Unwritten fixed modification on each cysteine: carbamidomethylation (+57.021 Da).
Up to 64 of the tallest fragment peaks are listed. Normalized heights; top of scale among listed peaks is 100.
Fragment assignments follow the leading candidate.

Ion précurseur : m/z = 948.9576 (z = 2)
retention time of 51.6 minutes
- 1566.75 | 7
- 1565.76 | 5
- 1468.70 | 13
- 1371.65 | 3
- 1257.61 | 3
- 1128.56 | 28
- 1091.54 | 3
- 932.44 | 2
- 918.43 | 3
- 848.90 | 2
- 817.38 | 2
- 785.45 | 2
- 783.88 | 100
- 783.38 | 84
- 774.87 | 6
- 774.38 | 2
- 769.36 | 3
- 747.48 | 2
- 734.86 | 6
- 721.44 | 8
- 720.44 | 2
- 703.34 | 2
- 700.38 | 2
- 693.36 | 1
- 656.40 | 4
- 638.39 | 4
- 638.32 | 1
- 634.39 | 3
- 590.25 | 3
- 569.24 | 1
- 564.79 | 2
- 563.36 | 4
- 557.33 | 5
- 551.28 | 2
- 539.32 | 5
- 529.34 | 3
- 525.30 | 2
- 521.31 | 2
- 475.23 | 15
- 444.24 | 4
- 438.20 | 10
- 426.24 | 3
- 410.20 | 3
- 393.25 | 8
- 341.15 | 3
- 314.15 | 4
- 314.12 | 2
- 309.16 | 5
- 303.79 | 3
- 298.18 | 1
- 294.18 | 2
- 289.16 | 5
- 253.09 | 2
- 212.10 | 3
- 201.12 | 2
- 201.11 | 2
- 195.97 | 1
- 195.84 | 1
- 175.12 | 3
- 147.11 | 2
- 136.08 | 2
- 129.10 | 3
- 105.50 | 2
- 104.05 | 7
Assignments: y14++ M+1 (783.88) | y14++ (783.38) | y10+ (1128.56) | y4+ (475.23) | y13+ (1468.70) | internal PPNE (438.20) | imm M (104.05) | y14+ M+1 (1566.75) | y14-NH3++ (774.87) | y13++ (734.86) | internal PLTNI (539.32) | internal PPN (309.16) | y14+ (1565.76) | y2+ (289.16) | b3-H2O+ (314.15) | y1+ (175.12) | internal PLTN (426.24) | y5+ (590.25) | internal PNE (341.15) | y12+ (1371.65) | internal PN (212.10) | y11+ (1257.61) | y8+ (918.43) | b7+ (769.36) | y14-H2O++ (774.38) | y15++ (848.90) | y7+ (817.38) | internal PNEPL (551.28) | y6+ (703.34) | y10++ (564.79) | b2+ (201.12)
Best hit: LSMPPNEPLTNIDGENR (prob. 99%)
Mods: none
Formula: C79H129N23O29S
Error: -2.1 ppm
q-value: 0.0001
From protein: Multifunctional fusion protein (LOC116293545, A0A6P8HW32)
Location: 21-37
Measured neutral mass: 1895.901 Da
Specificity: one end was not made by the enzyme
Residues whose order the peaks leave open: L1-S2, P8-L9, G14-E15

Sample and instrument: Sample species: Actinia fragacea. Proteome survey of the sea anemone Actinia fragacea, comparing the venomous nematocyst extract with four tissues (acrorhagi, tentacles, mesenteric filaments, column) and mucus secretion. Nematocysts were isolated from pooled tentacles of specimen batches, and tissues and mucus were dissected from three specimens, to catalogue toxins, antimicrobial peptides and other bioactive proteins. Recorded for this sample: extract: SDT buffer protein extract, trypsin digest. Protease: trypsin. Which instrument and fragmentation? Q Exactive HF and HCD.